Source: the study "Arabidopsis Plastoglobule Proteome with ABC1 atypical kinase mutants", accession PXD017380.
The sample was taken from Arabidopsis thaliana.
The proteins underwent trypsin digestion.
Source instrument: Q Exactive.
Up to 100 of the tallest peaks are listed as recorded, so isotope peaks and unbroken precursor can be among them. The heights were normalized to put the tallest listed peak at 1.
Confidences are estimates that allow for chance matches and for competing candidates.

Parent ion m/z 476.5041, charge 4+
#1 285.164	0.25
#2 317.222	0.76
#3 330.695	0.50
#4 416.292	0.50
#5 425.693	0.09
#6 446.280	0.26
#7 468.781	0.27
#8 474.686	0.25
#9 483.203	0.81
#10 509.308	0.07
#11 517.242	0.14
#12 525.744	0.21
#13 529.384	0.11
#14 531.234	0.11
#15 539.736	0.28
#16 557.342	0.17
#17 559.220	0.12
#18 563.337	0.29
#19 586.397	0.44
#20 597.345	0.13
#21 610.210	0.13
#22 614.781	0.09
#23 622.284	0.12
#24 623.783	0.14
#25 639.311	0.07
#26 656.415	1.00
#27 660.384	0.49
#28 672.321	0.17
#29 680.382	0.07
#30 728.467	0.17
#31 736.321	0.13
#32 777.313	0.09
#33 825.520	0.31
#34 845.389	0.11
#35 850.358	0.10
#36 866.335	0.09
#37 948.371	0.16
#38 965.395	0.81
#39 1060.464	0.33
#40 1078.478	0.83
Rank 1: VGQAIENNDLPAAGLVLGK plus an aluminium ion in place of three protons (+23.958 Da), site not determined
Confidence: high
Close rivals: none
Observed mass: 1901.987 Da
Peaks accounted for: {"1078.478": "b10", "965.395": "b9", "317.222": "y3", "416.292": "y4", "586.397": "y6", "1060.464": "b10-H2O", "825.520": "y9", "728.467": "y8", "948.371": "b9-NH3", "736.321": "b7", "622.284": "b6", "850.358": "b8", "509.308": "int PAAGLV"}